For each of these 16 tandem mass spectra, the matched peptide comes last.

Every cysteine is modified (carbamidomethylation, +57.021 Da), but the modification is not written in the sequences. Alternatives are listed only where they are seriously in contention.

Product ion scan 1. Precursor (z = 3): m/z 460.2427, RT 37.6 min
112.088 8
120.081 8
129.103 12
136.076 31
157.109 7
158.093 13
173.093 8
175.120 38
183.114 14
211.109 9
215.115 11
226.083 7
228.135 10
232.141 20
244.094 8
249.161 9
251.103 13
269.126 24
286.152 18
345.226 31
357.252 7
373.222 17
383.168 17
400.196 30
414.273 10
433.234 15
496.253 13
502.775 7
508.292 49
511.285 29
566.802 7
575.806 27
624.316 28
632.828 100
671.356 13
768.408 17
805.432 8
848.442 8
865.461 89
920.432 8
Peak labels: 175.120 is y1, 232.141 is y2, 345.226 is y3, 508.292 is y4, 671.356 is y5, 768.408 is y6, 865.461 is y7, 433.234 is y7^2, 511.285 is y8^2, 575.806 is y9^2, 632.828 is y10^2, 228.135 is b2, 157.109 is y1-H2O, 158.093 is y1-NH3, 215.115 is y2-NH3, 848.442 is y7-NH3, 502.775 is y8-NH3^2, 566.802 is y9-H2O^2, 624.316 is y10-NH3^2, 211.109 is b2-NH3, 496.253 is b4-NH3, 226.083 is int. NE-H2O, 244.094 is int. NE, 286.152 is int. ER, 400.196 is int. NER, 112.088 is imm. R-NH3, 136.076 is imm. Y
Interpretation: INERPPYYLGR via the M+1 peak
Confidence: 90%
Next best: none in contention
Explained intensity: 81%
Source protein: tRNA-dihydrouridine(47) synthase [NAD(P)(+)]-like (DUS3L, Q96G46)
Measured neutral mass: 1377.706 Da (M+1 peak)

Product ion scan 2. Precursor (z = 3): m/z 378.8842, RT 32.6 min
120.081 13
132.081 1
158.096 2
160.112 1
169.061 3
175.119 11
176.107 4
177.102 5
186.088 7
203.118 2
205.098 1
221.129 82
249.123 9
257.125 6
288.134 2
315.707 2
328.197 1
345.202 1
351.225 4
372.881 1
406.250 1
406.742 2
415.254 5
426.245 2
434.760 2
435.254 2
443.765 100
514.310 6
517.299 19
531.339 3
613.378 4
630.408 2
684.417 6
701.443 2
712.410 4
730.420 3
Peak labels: 175.119 is y1, 531.339 is y4, 630.408 is y5, 315.707 is y5^2, 701.443 is y6, 351.225 is y6^2, 415.254 is y7^2, 443.765 is y8^2, 517.299 is y9^2, 345.202 is y9^3, 249.123 is b2, 514.310 is y4-NH3, 613.378 is y5-NH3, 684.417 is y6-NH3, 406.250 is y7-H2O^2, 406.742 is y7-NH3^2, 434.760 is y8-H2O^2, 435.254 is y8-NH3^2, 288.134 is b3-H2O, 221.129 is a2, 372.881 is parent-H2O^3, 177.102 is int. FG-CO, 186.088 is int. GQ, 205.098 is int. FG, 257.125 is int. GQA, 120.081 is imm. F
Interpretation: TFGQAVSLRR
Confidence: 99%
Next best: none in contention
Explained intensity: 92%
Source protein: Zinc finger protein 576 (ZNF576, Q9H609)
Measured neutral mass: 1133.631 Da

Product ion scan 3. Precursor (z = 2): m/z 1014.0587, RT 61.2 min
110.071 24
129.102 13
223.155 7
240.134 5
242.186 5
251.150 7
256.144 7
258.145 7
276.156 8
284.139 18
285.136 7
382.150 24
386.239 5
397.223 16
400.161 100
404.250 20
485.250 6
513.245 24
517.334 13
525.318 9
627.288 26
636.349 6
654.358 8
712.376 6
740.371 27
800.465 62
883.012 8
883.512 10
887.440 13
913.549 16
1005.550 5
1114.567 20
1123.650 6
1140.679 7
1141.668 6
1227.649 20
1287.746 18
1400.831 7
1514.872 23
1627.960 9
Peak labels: 276.156 is y2, 404.250 is y3, 517.334 is y4, 800.465 is y6, 913.549 is y7, 1140.679 is y9, 1287.746 is y10, 1400.831 is y11, 1514.872 is y12, 1627.960 is y13, 883.012 is y14^2, 400.161 is b3, 513.245 is b4, 627.288 is b5, 740.371 is b6, 887.440 is b7, 1114.567 is b9, 1227.649 is b10, 129.102 is y1-H2O, 258.145 is y2-H2O, 386.239 is y3-H2O, 1123.650 is y9-NH3, 382.150 is b3-H2O, 485.250 is a4, 712.376 is a6, 1005.550 is parent-NH3^2, 223.155 is int. HI-CO, 242.186 is int. LK, 251.150 is int. HI, 256.144 is int. PW-CO, 284.139 is int. PW, 285.136 is int. FH, 397.223 is int. LPW, 525.318 is int. PWLK, 654.358 is int. PWLKE, 110.071 is imm. H, 883.512 is y14^2 13C
Interpretation: DFHINLFQVLPWLKEK
Confidence: 99%
Next best: none in contention
Explained intensity: 97%
Source protein: Complement factor B (CFB, P00751)
Measured neutral mass: 2026.103 Da

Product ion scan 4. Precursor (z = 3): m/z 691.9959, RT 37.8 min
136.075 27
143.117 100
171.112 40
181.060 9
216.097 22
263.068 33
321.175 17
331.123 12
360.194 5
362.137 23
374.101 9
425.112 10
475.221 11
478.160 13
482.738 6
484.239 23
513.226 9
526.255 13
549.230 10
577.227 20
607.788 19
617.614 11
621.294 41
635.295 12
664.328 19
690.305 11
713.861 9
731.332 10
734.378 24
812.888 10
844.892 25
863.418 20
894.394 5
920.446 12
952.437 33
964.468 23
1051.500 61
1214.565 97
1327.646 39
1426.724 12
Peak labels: 321.175 is y3, 484.239 is y4, 621.294 is y5, 734.378 is y6, 863.418 is y7, 964.468 is y8, 482.738 is y8^2, 1051.500 is y9, 526.255 is y9^2, 1214.565 is y10, 607.788 is y10^2, 1327.646 is y11, 664.328 is y11^2, 1426.724 is y12, 713.861 is y12^2, 844.892 is y14^2, 952.437 is y16^2, 635.295 is y16^3, 171.112 is b2, 812.888 is y14-CH4SO^2, 143.117 is a2, 216.097 is int. SQ, 263.068 is int. DM[+15.9949], 331.123 is int. SQD, 360.194 is int. M[+15.9949]VI, 362.137 is int. DM[+15.9949]V, 475.221 is int. DM[+15.9949]VI, 478.160 is int. SQDM[+15.9949], 136.075 is imm. Y
Interpretation: AVSQDM[+15.9949]VIYSTEIHYSSK
Confidence: 99%
Next best: none in contention
Explained intensity: 87%
Source protein: Placenta-specific protein 1 (PLAC1, Q9HBJ0)
Measured neutral mass: 2072.966 Da

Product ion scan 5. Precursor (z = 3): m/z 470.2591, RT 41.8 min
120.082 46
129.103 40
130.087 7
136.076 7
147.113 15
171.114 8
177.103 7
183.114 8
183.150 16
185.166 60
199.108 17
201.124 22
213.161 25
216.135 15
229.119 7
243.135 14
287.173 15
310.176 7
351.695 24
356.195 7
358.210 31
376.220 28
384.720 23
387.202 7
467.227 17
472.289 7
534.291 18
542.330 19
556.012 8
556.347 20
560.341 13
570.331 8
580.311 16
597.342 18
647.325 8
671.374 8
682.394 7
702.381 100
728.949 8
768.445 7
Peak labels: 147.113 is y1, 376.220 is y4, 560.341 is y6, 213.161 is b2, 702.381 is b7, 129.103 is y1-H2O, 130.087 is y1-NH3, 216.135 is y2-H2O, 287.173 is y3-H2O, 358.210 is y4-H2O, 542.330 is y6-H2O, 185.166 is a2, 201.124 is int. EV-CO, 229.119 is int. EV, 243.135 is int. LE, 120.082 is imm. F
Interpretation: VLEVGFGM[+15.9949]AIAASK
Confidence: 90%
Next best: none in contention
Explained intensity: 62%
Source protein: Guanidinoacetate N-methyltransferase (GAMT, Q14353)
Measured neutral mass: 1407.755 Da

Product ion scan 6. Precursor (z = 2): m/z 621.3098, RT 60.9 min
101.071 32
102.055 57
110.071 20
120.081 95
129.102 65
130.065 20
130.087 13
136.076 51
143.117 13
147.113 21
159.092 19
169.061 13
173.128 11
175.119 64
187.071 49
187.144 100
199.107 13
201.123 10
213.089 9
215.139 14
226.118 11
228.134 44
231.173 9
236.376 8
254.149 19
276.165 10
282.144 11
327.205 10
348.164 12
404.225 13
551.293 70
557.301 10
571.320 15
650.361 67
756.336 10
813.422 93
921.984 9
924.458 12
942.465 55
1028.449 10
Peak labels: 175.119 is y1, 276.165 is y2, 404.225 is y3, 551.293 is y4, 650.361 is y5, 813.422 is y6, 942.465 is y7, 187.071 is b2, 924.458 is y7-H2O, 169.061 is b2-H2O, 282.144 is b3-H2O, 102.055 is a1, 101.071 is imm. Q, 120.081 is imm. F, 136.076 is imm. Y
Interpretation: EGIQ[+0.9840]YVFQTR
Confidence: 99%
Next best: none in contention
Explained intensity: 58%
Source protein: Alanine--glyoxylate aminotransferase (AGXT, P21549)
Measured neutral mass: 1240.605 Da

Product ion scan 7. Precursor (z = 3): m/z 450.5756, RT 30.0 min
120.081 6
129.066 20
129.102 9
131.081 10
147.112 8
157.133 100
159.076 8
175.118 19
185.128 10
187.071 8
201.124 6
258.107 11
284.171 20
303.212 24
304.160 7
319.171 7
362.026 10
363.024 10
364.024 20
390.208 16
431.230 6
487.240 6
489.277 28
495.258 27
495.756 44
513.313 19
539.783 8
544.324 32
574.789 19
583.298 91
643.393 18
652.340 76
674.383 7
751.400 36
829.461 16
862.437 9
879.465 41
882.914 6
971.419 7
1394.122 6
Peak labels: 175.118 is y1, 303.212 is y2, 489.277 is y4, 652.340 is y5, 751.400 is y6, 879.465 is y7, 539.783 is y9^2, 583.298 is y10^2, 185.128 is b2, 862.437 is y7-NH3, 431.230 is y7-H2O^2, 495.258 is y8-H2O^2, 495.756 is y8-NH3^2, 574.789 is y10-NH3^2, 157.133 is a2, 131.081 is int. SA-CO, 159.076 is int. SA, 187.071 is int. GE, 201.124 is int. IS
Interpretation: AISAQQVYGEKR
Confidence: 99%
Next best: none in contention
Explained intensity: 68%
Source protein: Enhancer of polycomb homolog 1 (EPC1, Q9H2F5)
Measured neutral mass: 1348.705 Da

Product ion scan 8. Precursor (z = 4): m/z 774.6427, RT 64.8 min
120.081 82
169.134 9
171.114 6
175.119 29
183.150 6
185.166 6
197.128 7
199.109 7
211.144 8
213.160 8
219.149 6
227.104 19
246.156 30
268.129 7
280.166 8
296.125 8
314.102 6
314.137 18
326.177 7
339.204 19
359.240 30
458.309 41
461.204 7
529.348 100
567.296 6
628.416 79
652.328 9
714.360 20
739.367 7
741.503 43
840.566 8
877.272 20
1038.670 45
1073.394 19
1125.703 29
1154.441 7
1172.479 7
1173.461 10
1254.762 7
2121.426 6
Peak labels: 175.119 is y1, 246.156 is y2, 359.240 is y3, 458.309 is y4, 529.348 is y5, 628.416 is y6, 741.503 is y7, 840.566 is y8, 1038.670 is y10, 1125.703 is y11, 877.272 is b8, 1073.394 is b10, 314.102 is b3-H2O, 1154.441 is b11-H2O, 169.134 is int. PV-CO, 171.114 is int. VA, 183.150 is int. PL-CO, 185.166 is int. VL-CO, 197.128 is int. PV, 199.109 is int. PT, 211.144 is int. PL, 213.160 is int. VL, 227.104 is int. EP, 296.125 is int. PES-H2O, 314.137 is int. PES, 339.204 is int. PLQ, 461.204 is int. FPES, 652.328 is int. PESPLQ, 120.081 is imm. F
Interpretation: DSEDDGEEPVVFPESPLQSPTVLVAVLAR
Confidence: 90%
Next best: none in contention
Explained intensity: 88%
Source protein: Procollagen galactosyltransferase 2 (COLGALT2, Q8IYK4)
Measured neutral mass: 3094.542 Da

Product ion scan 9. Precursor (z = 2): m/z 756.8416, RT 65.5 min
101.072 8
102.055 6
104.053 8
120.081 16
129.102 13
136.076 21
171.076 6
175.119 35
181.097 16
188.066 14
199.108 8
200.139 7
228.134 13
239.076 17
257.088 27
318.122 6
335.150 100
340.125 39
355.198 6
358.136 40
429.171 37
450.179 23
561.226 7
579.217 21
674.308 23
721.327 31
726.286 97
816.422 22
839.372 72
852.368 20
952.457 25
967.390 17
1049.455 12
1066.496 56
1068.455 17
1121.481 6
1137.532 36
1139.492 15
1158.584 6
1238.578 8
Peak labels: 175.119 is y1, 335.150 is y2, 450.179 is y3, 579.217 is y4, 726.286 is y5, 839.372 is y6, 952.457 is y7, 1066.496 is y8, 1137.532 is y9, 1238.578 is y10, 188.066 is b2, 561.226 is b6, 674.308 is b7, 318.122 is y2-NH3, 257.088 is b3-H2O, 358.136 is b4-H2O, 429.171 is b5-H2O, 200.139 is int. NL-CO, 228.134 is int. NL, 102.055 is imm. E, 120.081 is imm. F
Interpretation: [+43.0058]-GSSTANLIFEDCR
Confidence: 99%
Next best: none in contention
Explained intensity: 70%
Source protein: Short-chain specific acyl-CoA dehydrogenase, mitochondrial (ACADS, P16219)
Measured neutral mass: 1511.669 Da

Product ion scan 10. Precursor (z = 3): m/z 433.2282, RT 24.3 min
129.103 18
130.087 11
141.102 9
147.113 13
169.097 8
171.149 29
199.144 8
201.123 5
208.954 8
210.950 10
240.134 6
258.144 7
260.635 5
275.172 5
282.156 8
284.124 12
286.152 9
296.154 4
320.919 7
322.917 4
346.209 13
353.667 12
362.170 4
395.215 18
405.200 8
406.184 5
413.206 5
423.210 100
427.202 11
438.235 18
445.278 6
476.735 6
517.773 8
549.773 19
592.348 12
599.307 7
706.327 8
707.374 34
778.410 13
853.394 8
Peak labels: 147.113 is y1, 275.172 is y2, 346.209 is y3, 445.278 is y4, 592.348 is y5, 707.374 is y6, 778.410 is y7, 438.235 is y8^2, 286.152 is b2, 423.210 is b3, 260.635 is b4^2, 296.154 is b5^2, 706.327 is b6, 353.667 is b6^2, 853.394 is b7, 427.202 is b7^2, 476.735 is b8^2, 129.103 is y1-H2O, 130.087 is y1-NH3, 258.144 is y2-NH3, 405.200 is b3-H2O, 406.184 is b3-NH3, 395.215 is a3, 141.102 is int. PA-CO, 169.097 is int. PA, 284.124 is int. PAD, 362.170 is int. DFV
Interpretation: REHPADFVAQK
Confidence: 99%
Next best: none in contention
Explained intensity: 75%
Source protein: Zinc finger protein 576 (ZNF576, Q9H609)
Measured neutral mass: 1296.663 Da

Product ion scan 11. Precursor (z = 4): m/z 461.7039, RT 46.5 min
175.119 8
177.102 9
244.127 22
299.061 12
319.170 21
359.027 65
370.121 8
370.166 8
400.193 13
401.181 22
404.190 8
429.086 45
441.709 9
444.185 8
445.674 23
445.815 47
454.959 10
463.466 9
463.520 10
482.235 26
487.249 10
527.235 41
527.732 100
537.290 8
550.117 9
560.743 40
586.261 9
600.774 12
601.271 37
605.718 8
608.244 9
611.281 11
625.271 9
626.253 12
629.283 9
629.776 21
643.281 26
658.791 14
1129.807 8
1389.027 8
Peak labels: 175.119 is y1, 319.170 is y3, 482.235 is y4, 611.281 is y5, 441.709 is y7^2, 527.732 is y9^2, 601.271 is y10^2, 629.776 is y11^2, 401.181 is b3, 586.261 is b5, 643.281 is b6, 625.271 is b6-H2O, 626.253 is b6-NH3, 400.193 is int. RDQ, 444.185 is int. GDRN[+0.9840]
Interpretation: ERDQGGFGDRN[+0.9840]EYGSR
Confidence: 99%
Next best: none in contention
Explained intensity: 43%
Source protein: Far upstream element-binding protein 2 (KHSRP, Q92945)
Measured neutral mass: 1842.786 Da

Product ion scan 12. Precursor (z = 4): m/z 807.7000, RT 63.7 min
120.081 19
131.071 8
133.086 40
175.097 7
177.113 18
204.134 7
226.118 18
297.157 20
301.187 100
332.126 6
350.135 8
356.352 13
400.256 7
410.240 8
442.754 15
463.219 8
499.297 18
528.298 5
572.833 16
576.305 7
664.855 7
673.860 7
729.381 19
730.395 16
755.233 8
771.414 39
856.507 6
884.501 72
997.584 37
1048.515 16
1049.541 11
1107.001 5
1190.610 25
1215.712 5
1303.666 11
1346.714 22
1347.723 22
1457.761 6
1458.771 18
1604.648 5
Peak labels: 204.134 is y2, 301.187 is y3, 400.256 is y4, 1048.515 is y10, 1457.761 is y14, 729.381 is y14^2, 771.414 is b7, 884.501 is b8, 442.754 is b8^2, 997.584 is b9, 499.297 is b9^2, 572.833 is b10^2, 1346.714 is b12, 673.860 is b12^2, 730.395 is b13^2, 664.855 is b12-H2O^2, 856.507 is a8, 226.118 is int. PQ, 297.157 is int. PQA, 332.126 is int. FSD-H2O, 350.135 is int. FSD, 410.240 is int. PQAL, 463.219 is int. IFSD, 120.081 is imm. F, 1347.723 is b12 13C
Interpretation: RFPLDAAIIFSDILVVPQALGMEVTMVPGK
Confidence: 90%
Next best: none in contention
Explained intensity: 73%
Source protein: Uroporphyrinogen decarboxylase (UROD, P06132)
Measured neutral mass: 3226.771 Da

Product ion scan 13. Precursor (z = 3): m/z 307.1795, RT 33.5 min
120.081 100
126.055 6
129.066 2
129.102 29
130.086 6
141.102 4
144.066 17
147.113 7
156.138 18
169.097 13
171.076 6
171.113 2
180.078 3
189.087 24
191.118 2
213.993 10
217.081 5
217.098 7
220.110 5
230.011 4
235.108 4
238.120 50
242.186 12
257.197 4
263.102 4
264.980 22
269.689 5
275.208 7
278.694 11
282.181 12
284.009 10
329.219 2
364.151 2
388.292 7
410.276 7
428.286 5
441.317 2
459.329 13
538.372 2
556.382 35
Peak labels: 147.113 is y1, 275.208 is y2, 388.292 is y3, 459.329 is y4, 556.382 is y5, 278.694 is y5^2, 329.219 is y6^2, 263.102 is b2, 364.151 is b3, 129.102 is y1-H2O, 130.086 is y1-NH3, 257.197 is y2-H2O, 441.317 is y4-H2O, 235.108 is a2, 141.102 is int. PA-CO, 169.097 is int. PA, 189.087 is int. N[+0.9840]T-CO, 217.081 is int. N[+0.9840]T, 242.186 is int. LK, 282.181 is int. PAL, 410.276 is int. PALK, 120.081 is imm. F
Interpretation: FN[+0.9840]TPALKK
Confidence: 99%
Next best: none in contention
Explained intensity: 64%
Source protein: Tyrosine--tRNA ligase, cytoplasmic (YARS1, P54577)
Measured neutral mass: 918.517 Da

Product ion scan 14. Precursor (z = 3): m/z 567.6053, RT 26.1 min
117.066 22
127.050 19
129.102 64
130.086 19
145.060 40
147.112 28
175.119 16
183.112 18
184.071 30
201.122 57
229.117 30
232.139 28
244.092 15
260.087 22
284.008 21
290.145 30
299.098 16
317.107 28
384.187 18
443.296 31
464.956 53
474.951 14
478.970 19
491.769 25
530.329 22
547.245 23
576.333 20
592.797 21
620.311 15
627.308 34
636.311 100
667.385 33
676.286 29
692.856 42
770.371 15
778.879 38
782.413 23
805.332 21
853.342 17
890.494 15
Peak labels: 147.112 is y1, 443.296 is y4, 530.329 is y5, 667.385 is y6, 782.413 is y7, 491.769 is y9^2, 592.797 is y11^2, 636.311 is y12^2, 692.856 is y13^2, 778.879 is y15^2, 145.060 is b2, 317.107 is b4, 129.102 is y1-H2O, 130.086 is y1-NH3, 627.308 is y12-H2O^2, 770.371 is y15-NH3^2, 127.050 is b2-H2O, 184.071 is b3-H2O, 299.098 is b4-H2O, 117.066 is a2, 183.112 is int. IS-H2O, 201.122 is int. IS, 229.117 is int. DI, 260.087 is int. SGD
Interpretation: GSGDISSDSIDHSPAKK
Confidence: 99%
Next best: none in contention
Explained intensity: 69%
Source protein: Histone-lysine N-methyltransferase SUV39H2 (SUV39H2, Q9H5I1)
Measured neutral mass: 1699.794 Da

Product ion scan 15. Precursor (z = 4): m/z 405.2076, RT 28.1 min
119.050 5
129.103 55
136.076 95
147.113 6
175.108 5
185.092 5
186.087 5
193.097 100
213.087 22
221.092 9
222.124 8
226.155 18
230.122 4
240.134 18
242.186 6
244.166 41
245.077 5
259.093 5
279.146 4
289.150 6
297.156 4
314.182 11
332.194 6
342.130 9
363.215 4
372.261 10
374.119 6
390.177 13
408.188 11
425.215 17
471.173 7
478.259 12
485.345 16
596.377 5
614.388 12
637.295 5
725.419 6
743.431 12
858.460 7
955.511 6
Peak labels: 147.113 is y1, 244.166 is y2, 372.261 is y3, 485.345 is y4, 614.388 is y5, 743.431 is y6, 858.460 is y7, 955.511 is y8, 478.259 is y8^2, 221.092 is b2, 129.103 is y1-H2O, 226.155 is y2-H2O, 596.377 is y5-H2O, 725.419 is y6-H2O, 363.215 is y6-H2O^2, 193.097 is a2, 185.092 is int. PD-CO, 186.087 is int. GQ, 213.087 is int. PD, 242.186 is int. LK, 245.077 is int. DE, 259.093 is int. EE, 314.182 is int. KGQ, 342.130 is int. PDE, 374.119 is int. DEE, 471.173 is int. PDEE, 136.076 is imm. Y
Interpretation: GYEKGQPDEELKPK
Confidence: 99%
Next best: none in contention
Explained intensity: 82%
Source protein: Tyrosine--tRNA ligase, cytoplasmic (YARS1, P54577)
Measured neutral mass: 1616.801 Da

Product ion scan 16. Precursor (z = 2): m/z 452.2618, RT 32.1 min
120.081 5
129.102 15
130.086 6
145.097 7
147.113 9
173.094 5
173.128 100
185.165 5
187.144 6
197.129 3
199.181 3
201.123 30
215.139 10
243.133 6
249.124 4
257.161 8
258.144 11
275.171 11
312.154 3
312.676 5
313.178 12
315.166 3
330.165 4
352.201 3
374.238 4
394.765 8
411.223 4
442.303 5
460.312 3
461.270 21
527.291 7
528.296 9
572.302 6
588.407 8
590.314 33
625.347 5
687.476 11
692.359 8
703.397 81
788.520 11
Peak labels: 147.113 is y1, 275.171 is y2, 374.238 is y3, 461.270 is y4, 590.314 is y5, 703.397 is y6, 352.201 is y6^2, 201.123 is b2, 129.102 is y1-H2O, 130.086 is y1-NH3, 257.161 is y2-H2O, 258.144 is y2-NH3, 572.302 is y5-H2O, 173.128 is a2, 215.139 is int. LE-CO, 243.133 is int. LE, 312.154 is int. LES-H2O, 315.166 is int. SVQ, 330.165 is int. LES
Interpretation: SLLESVQK
Confidence: 99%
Next best: none in contention
Explained intensity: 73%
Source protein: Serine/threonine-protein kinase ATR (ATR, Q13535)
Measured neutral mass: 902.509 Da

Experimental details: Sample species: Homo sapiens. The protease here was trypsin. Fragment ions were generated by HCD.